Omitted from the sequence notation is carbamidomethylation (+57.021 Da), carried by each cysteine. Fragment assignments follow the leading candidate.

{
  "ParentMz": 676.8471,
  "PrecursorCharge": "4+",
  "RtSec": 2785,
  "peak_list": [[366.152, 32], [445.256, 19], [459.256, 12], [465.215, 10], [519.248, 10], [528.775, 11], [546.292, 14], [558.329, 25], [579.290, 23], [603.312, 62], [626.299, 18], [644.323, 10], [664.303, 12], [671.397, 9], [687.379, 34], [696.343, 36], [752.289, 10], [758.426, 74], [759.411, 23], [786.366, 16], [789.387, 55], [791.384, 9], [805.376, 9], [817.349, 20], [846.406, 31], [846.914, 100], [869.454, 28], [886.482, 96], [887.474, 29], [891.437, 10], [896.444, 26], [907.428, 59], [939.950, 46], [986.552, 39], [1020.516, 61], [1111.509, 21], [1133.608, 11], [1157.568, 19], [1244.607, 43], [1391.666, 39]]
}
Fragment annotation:
mz,ion
519.248,y4
907.428,y7
1020.516,y8
1157.568,y9
579.290,y9^2+
1244.607,y10
1391.666,y11
696.343,y11^2+
789.387,y13^2+
846.914,y14^2+
896.444,y15^2+
939.950,y16^2+
Proposed peptide: LNTEVLGVSVDSVFSHLAW[+31.9898]VQTDR (long shot)
Observed mass: 2703.359 Da

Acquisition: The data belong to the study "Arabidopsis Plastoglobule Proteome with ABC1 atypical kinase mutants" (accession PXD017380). The material is from Arabidopsis thaliana. Recorded for this sample: strain: Col-0; time: 2.5 weeks growth; medium: soil, 16 hour photoperiod. Proteins were subjected to digestion with trypsin. MS/MS acquired on Q Exactive.